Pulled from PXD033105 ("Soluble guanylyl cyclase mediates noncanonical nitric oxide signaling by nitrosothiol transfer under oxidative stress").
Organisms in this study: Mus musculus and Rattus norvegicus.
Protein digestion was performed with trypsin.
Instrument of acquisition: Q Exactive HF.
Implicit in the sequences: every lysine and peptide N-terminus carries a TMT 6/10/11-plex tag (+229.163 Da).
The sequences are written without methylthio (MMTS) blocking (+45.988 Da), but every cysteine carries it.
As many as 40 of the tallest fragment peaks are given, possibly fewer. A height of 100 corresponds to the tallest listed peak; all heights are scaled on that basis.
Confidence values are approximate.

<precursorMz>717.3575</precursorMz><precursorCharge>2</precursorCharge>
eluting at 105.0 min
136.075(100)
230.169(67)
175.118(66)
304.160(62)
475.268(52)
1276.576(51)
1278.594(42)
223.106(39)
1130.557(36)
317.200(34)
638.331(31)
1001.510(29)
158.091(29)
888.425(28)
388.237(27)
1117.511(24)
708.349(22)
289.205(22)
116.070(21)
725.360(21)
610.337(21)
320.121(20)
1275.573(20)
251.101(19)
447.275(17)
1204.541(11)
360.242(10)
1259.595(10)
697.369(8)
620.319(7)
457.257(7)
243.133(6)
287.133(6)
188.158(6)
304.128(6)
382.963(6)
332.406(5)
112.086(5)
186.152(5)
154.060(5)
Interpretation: SASYSYLEER, high
PTMs: only the fixed ones; Calculated monoisotopic mass: 1432.7037 Da; Bonds covered: 9 of 9; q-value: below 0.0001; From protein: Protein phosphatase 1 regulatory subunit 12A (Ppp1r12a, Q10728); Position in protein: 910-919; Neutral mass: 1432.700 Da; Residues the ladder does not order: none
Annotated peaks: {"immonium Y": 136.075, "cleaved tag": 230.169, "y1": 175.118, "y2": 304.160, "b3": 475.268, "int SY-CO": 223.106, "b8": 1130.557, "b1": 317.200, "b4": 638.331, "b7": 1001.510, "y1-NH3": 158.091, "b6": 888.425, "b2": 388.237, "y9": 1117.511, "precursor-H2O 2+": 708.349, "a1": 289.205, "b5": 725.360, "a4": 610.337, "int SY": 251.101, "a3": 447.275, "a2": 360.242, "b9": 1259.595, "a5": 697.369, "b4-H2O": 620.319, "b3-H2O": 457.257, "int LE": 243.133, "y2-NH3": 287.133, "immonium R-NH3": 112.086}